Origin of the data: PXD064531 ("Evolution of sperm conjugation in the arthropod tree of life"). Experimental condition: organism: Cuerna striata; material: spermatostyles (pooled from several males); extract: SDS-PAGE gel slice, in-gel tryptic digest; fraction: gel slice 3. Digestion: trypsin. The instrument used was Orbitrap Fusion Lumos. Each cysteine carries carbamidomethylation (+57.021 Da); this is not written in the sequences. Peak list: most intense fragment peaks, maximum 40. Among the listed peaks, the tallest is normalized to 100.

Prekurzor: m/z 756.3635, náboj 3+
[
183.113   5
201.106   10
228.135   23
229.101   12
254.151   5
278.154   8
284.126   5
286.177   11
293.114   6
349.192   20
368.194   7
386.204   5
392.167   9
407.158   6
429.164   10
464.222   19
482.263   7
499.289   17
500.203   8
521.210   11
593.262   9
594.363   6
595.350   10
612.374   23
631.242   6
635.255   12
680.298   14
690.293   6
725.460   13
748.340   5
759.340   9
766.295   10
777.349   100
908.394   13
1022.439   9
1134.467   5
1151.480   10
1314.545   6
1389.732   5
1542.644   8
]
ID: INVTALLPMYENMPSEN(+0.98)AMK 0.99
Calculated mass: 2266.0684 Da; Precursor error: +0.1 ppm; Cleavages seen: 14 of 19; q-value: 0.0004; From protein: Cytosol aminopeptidase (g.14109, A0A1B6FE83); Residues: 335-354; Measured neutral mass: 2266.069 Da; Order not shown by the fragments: I1-N2, V3-A5, P8-M9, M19-K20
Fragment assignments: 201.106 = internal PM-CO; 228.135 = b_2; 229.101 = internal PM; 278.154 = y_2; 286.177 = internal TAL; 293.114 = internal YE; 349.192 = y_3; 386.204 = internal NVTA; 392.167 = internal PMY; 407.158 = internal YEN; 429.164 = internal PSEN(+0.98); 464.222 = y_4; 482.263 = b_5-NH3; 499.289 = b_5; 500.203 = internal PSEN(+0.98)A; 521.210 = internal PMYE; 593.262 = y_5; 594.363 = b_6-H2O; 595.350 = b_6-NH3; 612.374 = b_6; 631.242 = internal PSEN(+0.98)AM; 635.255 = internal PMYEN; 680.298 = y_6; 725.460 = b_7; 759.340 = y_7-H2O; 766.295 = internal PMYENM; 777.349 = y_7; 908.394 = y_8; 1022.439 = y_9; 1134.467 = y_10-NH3; 1151.480 = y_10; 1314.545 = y_11; 1542.644 = y_13